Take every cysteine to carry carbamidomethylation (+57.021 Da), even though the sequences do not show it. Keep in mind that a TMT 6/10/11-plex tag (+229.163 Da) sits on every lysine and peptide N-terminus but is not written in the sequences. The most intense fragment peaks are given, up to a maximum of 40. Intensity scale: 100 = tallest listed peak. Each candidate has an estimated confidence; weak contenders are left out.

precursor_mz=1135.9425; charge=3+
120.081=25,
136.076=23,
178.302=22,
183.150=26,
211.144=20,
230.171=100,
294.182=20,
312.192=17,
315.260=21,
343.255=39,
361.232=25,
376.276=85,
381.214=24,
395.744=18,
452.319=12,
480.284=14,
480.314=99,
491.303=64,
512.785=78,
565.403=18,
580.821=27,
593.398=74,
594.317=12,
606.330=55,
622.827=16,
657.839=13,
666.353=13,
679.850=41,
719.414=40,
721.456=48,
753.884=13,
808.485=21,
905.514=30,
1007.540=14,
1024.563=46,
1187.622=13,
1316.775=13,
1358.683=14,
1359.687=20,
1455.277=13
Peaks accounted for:
y(1) +K: 376.276
y(2) +D: 491.303
y(3) +D: 606.330
y(4) +I: 719.414
y(6) +SV: 905.514
b(1) +L: 343.255
b(2) +H: 480.314
b(3) +L: 593.398
b(4) +Q: 721.456
b(4)++: 361.232
b(5) +S: 808.485
b(7) +TD: 1024.563
b(7)++: 512.785
b(8) +Y: 1187.622
b(8)++: 594.317
b(9)++ +G: 622.827
b(10) +N: 1358.683
b(10)++: 679.850
b(5)-H2O++: 395.744
b(7)-NH3: 1007.540
a(1): 315.260
a(2): 452.319
a(3): 565.403
internal-PL-CO: 183.150
internal-PL: 211.144
internal-PLT-H2O: 294.182
internal-PLT: 312.192
imm. F: 120.081
imm. Y: 136.076
whole tag: 230.171
b(10) isotope: 1359.687
Suggested sequence: LHLQSTDYGNFLANEASPLTVSVIDDK
Confidence: near certain, 99%
Could also be: -
Chemical formula: C146[13C]8H243N35[15N]2O49 | Explained intensity: 88% | Bond coverage: 14 of 26 | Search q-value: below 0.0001 | Protein: V-type proton ATPase subunit d 1 (Atp6v0d1, P51863) | Position in protein: 47-73 | Protein's organism: Mus musculus | Precursor neutral mass: 3404.806 Da | Stretches of unproven order: T6-D7, F11-V21, S22-V23

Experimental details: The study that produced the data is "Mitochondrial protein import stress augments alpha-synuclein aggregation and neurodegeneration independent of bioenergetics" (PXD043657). The analysed material came from Mus musculus. Experimental condition: material: spinal cord, Triton X-100 insoluble fraction; extract: 0.5% Triton X-100 insoluble fraction. The peptides come from proteins digested with trypsin. Note that the instrument was Orbitrap Fusion Lumos.